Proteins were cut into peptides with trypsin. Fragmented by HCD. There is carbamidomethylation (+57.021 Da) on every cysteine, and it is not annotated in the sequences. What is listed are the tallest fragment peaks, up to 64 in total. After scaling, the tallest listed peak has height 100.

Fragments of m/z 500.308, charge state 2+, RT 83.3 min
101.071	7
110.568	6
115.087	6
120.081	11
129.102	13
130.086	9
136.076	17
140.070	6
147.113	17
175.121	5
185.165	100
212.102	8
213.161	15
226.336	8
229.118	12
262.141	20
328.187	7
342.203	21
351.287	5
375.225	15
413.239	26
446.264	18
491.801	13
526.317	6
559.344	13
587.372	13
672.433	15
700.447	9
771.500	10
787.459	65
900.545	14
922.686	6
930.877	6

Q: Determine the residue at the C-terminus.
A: That is lysine (K).

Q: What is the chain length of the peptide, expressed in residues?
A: 9 residues long.

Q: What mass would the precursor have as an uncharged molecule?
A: Result 998.601 Da; calc: (m/z − 1.00728) × 2.

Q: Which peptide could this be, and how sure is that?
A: VIDLLAIDK
How sure: confident

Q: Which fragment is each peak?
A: [(129.10, "y1-H2O"), (130.09, "y1-NH3"), (147.11, "y1"), (185.17, "a2"), (213.16, "b2"), (229.12, "ID internal"), (262.14, "y2"), (328.19, "b3"), (342.20, "IDL internal"), (375.23, "y3"), (413.24, "DLLA internal"), (446.26, "y4"), (491.80, "prec-NH3(2+)"), (559.34, "y5"), (672.43, "y6"), (787.46, "y7"), (900.55, "y8")]

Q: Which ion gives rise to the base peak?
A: m/z 185.165 is labelled a2, which refers to the first 2 residues (VI), charge 1+, minus CO.

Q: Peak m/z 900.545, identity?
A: The annotation at m/z 900.545 is y8, which stands for the last 8 residues (IDLLAIDK), charge 1+.